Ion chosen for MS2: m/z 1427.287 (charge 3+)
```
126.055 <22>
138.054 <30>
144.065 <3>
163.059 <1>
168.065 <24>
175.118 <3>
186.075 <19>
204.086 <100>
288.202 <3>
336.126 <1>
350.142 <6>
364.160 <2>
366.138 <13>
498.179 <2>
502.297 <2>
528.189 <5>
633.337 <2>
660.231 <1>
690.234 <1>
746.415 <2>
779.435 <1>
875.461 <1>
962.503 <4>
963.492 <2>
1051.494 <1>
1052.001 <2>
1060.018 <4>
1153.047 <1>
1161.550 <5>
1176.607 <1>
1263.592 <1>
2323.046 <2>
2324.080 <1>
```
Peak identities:
ion	m/z
y1 +R	175.118
y2 +L	288.202
y4 +DV	502.297
y5 +M	633.337
y6 +I	746.415
y7 +E	875.461
y8 +S	962.503
oxonium HexNAc fragment	138.054
oxonium HexNAc fragment	144.065
oxonium HexNAc-2H2O	168.065
oxonium HexNAc-H2O	186.075
oxonium HexNAc	204.086
oxonium HexHexNAc	366.138
oxonium Hex2HexNAc	528.189
Y0^2	1060.018
Y1^2	1161.550
Best match: IEQQSDNQTLSEIMDVLR carrying about 2159 Da of N-glycan of unsettled composition, taking the precursor as the M+2 isotope peak
P(correct): 90%
Neutral mass: 4278.839 Da

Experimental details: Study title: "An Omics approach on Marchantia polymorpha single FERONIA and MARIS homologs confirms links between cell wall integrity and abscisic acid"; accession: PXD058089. Sample: Marchantia polymorpha. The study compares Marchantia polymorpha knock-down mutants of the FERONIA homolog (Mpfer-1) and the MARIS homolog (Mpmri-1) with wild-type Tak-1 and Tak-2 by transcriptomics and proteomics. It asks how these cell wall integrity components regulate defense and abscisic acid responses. Conditions of this sample: run type: fraction series; material: thallus with rhizoids; pooled conditions: Tak-1, Tak-2, Mpfer-1, Mpmri-1; extract: strong cation exchange fractionation; fraction: SCX fraction 5. Protein cleavage by trypsin. Acquisition details: instrument Q Exactive Plus, fragmentation HCD.